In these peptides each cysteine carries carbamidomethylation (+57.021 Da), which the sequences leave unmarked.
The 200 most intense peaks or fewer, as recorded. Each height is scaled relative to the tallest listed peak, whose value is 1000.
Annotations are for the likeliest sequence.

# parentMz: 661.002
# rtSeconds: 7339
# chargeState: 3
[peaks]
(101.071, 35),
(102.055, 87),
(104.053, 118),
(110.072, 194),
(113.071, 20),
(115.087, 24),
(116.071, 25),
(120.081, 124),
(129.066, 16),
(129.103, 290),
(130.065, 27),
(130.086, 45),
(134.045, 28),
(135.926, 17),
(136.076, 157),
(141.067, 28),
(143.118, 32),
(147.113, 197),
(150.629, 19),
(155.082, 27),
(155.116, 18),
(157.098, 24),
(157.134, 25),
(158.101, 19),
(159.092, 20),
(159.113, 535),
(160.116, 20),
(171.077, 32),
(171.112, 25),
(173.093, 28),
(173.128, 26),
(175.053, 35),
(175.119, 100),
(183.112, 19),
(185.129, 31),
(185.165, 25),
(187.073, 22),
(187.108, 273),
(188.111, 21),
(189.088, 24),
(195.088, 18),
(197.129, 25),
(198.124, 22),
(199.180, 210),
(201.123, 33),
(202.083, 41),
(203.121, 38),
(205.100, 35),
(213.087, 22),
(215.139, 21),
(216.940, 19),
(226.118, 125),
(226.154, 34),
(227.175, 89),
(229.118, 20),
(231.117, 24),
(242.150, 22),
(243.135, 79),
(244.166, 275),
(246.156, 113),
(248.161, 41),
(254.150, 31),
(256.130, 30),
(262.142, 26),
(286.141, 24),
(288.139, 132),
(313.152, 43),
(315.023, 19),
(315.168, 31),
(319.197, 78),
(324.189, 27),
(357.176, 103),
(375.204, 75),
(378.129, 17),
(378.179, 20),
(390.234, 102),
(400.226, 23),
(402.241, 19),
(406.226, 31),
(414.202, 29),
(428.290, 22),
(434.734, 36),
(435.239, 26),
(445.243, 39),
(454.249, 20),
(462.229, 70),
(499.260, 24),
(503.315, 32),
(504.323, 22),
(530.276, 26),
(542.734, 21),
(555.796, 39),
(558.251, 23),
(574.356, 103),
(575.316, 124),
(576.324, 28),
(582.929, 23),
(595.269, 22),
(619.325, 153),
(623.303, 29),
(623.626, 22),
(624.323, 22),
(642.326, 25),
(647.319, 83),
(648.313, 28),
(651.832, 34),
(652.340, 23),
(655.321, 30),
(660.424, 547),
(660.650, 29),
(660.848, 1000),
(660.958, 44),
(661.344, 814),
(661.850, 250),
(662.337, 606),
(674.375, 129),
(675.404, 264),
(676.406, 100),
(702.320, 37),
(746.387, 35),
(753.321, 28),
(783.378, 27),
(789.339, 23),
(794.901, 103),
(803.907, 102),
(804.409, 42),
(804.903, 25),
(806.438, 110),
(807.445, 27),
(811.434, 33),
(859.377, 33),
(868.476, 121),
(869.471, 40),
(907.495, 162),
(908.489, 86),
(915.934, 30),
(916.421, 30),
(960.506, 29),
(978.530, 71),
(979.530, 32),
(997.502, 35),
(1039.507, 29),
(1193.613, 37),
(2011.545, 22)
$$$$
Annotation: 147.113 is y1 +K | 248.161 is y2 +T | 319.197 is y3 +A | 390.234 is y4 +A | 503.315 is y5 +L | 574.356 is y6 +A | 675.404 is y7 +T | 806.438 is y8 +M | 907.495 is y9 +T | 454.249 is y9^2+ | 978.530 is y10 +A | 1193.613 is y13 +GSA | 803.907 is y17^2+ | 187.108 is b2 +SV | 129.103 is y1-18 | 130.086 is y1-17 | 116.071 is y2-17^2+ | 445.243 is y9-18^2+ | 960.506 is y10-18 | 794.901 is y17-18^2+ | 256.130 is b3-18 | 357.176 is b4-18 | 159.113 is a2 | 655.321 is precursor-17^3+ | 286.141 is STP internal | 313.152 is PQS internal | 558.251 is PQSTGS internal | 101.071 is immonium Q | 104.053 is immonium M | 160.116 is a2 M+1 | 188.111 is b2 M+1 | 504.323 is y5 M+1 | 676.406 is y7 M+1 | 804.409 is y17^2+ M+1 | 807.445 is y8 M+1 | 979.530 is y10 M+1
Peptide: SVSTPQSTGSAATMTALAATK
Certainty: 0.99
Modifications: none; Monoisotopic mass: 1979.9834 Da; Intensity explained: 30%; Backbone bonds with an ion: 13 of 20; Taxon: Homo sapiens; Neutral mass: 1979.984 Da; Order not shown by the fragments: S1-V2, S3-T4, P5-T8, G9-A11

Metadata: The sample originates from Homo sapiens. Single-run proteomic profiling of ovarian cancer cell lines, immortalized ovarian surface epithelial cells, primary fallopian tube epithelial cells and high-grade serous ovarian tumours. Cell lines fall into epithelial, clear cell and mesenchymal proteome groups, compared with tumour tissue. The sample: material: cell line; strain: TOV112DR. Proteins were subjected to digestion with trypsin. Spectra were acquired by HCD fragmentation.